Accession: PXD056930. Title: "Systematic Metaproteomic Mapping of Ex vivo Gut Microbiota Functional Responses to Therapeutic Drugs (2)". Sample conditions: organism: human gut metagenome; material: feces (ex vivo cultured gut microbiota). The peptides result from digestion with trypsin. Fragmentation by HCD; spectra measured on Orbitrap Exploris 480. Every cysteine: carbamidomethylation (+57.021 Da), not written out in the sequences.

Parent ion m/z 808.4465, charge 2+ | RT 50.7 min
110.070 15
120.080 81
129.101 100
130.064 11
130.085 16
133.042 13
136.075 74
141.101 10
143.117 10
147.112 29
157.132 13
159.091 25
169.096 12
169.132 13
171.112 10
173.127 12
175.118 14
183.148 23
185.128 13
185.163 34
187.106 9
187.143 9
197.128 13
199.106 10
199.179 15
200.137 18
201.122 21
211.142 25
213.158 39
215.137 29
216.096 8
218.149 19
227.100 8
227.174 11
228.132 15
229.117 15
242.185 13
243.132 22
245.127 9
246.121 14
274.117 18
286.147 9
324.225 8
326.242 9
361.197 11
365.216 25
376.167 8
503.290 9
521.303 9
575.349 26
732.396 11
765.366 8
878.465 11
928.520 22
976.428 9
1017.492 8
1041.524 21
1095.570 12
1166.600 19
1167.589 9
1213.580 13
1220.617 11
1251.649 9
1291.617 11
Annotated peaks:
147.11,y1 +K
218.15,y2 +A
365.22,y3 +F
575.35,y5 +PI
1095.57,y9
1166.60,y10 +A
521.30,b5
765.37,b7 +ED
878.47,b8 +L
1041.52,b9 +Y
1251.65,b11 +PI
129.10,y1-H2O
130.09,y1-NH3
200.14,y2-H2O
201.12,y2-NH3
503.29,b5-H2O
120.08,immonium F
136.08,immonium Y
Proposed sequence: (pyro)-QPLKAEDLYPIFAK 90%
Error: +7.9 ppm; Matched intensity: 44%; Bonds covered: 8 of 13; Observed mass: 1614.878 Da
Probable co-eluting peptide: IVLAYEPVWAIGTGK (2+), giving b2 213.16, b3 326.24, y7 732.40, y9 928.52, y11 1220.62